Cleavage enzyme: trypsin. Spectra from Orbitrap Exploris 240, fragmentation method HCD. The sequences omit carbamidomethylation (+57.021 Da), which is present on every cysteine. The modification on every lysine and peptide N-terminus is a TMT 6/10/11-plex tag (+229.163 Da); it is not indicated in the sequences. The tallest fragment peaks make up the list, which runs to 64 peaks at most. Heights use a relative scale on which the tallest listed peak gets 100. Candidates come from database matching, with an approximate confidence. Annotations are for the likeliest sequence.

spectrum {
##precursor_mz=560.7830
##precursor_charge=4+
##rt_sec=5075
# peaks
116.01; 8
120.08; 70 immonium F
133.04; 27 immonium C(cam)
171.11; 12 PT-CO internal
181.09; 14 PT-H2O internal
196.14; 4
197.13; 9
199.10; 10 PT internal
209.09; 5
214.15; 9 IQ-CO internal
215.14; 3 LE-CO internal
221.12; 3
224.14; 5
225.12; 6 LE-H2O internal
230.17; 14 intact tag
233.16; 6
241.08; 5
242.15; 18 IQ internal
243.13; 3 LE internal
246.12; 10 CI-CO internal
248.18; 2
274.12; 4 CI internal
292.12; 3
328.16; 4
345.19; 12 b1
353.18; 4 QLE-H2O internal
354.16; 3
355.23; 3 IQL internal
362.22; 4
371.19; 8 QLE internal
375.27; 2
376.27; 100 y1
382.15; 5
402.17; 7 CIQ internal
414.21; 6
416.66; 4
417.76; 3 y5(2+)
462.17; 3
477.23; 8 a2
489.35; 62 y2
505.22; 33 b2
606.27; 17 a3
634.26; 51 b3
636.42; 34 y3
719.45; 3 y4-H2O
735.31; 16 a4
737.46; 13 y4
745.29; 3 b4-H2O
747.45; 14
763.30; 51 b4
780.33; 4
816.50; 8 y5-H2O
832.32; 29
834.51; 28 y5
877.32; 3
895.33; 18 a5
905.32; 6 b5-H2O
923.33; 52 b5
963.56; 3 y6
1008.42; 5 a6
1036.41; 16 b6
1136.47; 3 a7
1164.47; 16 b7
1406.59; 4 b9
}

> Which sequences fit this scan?
DCEECIQLEPTFIK
Probability: 0.99
Lower-ranked matches: nothing close

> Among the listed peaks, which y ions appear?
y1, y2, y3, y4, y5 and y6.

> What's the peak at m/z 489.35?
m/z 489.35 is due to y2, that is, the last 2 residues (IK), charge 1+.

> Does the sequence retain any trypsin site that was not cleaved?
None.